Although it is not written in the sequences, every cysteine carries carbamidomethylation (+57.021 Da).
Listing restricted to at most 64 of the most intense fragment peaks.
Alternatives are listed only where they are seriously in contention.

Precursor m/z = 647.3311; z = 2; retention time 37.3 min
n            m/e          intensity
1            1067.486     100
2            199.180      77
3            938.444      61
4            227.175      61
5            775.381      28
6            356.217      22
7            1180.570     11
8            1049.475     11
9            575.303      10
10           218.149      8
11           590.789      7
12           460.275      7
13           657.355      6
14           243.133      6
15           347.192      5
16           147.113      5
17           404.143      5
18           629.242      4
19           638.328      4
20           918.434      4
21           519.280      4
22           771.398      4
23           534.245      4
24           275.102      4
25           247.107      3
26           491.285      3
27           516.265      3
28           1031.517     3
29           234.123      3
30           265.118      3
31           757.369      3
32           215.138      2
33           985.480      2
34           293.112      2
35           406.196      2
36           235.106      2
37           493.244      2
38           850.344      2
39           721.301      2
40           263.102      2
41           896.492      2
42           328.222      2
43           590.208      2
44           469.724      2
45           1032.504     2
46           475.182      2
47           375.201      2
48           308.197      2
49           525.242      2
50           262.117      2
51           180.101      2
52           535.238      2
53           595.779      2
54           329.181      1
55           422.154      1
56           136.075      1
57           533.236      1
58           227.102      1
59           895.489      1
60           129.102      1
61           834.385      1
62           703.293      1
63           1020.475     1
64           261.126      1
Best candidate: LLEYEADLEAK (confidence 99%)
Modifications: none
Formula: C58H92N12O21
Calculated monoisotopic mass: 1292.6500 Da
Order not fixed by the main ion series: E5-A6
Annotated peaks: y(1) +K at 147.11, y(2) +A at 218.15, y(3) +E at 347.19, y(4) +L at 460.28, y(5) +D at 575.30, y(7) +EA at 775.38, y(8) +Y at 938.44, y(8)^2 at 469.72, y(9) +E at 1067.49, y(9)^2 at 534.25, y(10) +L at 1180.57, y(10)^2 at 590.79, b(2) +LL at 227.18, b(3) +E at 356.22, b(4) +Y at 519.28, b(7) +EAD at 834.39, y(1)-H2O at 129.10, y(3)-H2O at 329.18, y(7)-H2O at 757.37, y(9)-H2O at 1049.48, y(9)-H2O^2 at 525.24, a(2) at 199.18, a(3) at 328.22, a(4) at 491.29, parent-H2O^2 at 638.33, int(LE-CO) at 215.14, int(LE) at 243.13, int(EY-CO) at 265.12, int(EY-H2O) at 275.10, int(EY) at 293.11, int(EYE-H2O) at 404.14, int(LEY) at 406.20, int(EYE) at 422.15, int(LEYE) at 535.24, imm Y at 136.08

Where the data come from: Sample details: run type: standard. Fragmentation used: HCD. Sample: chemically synthesised peptides.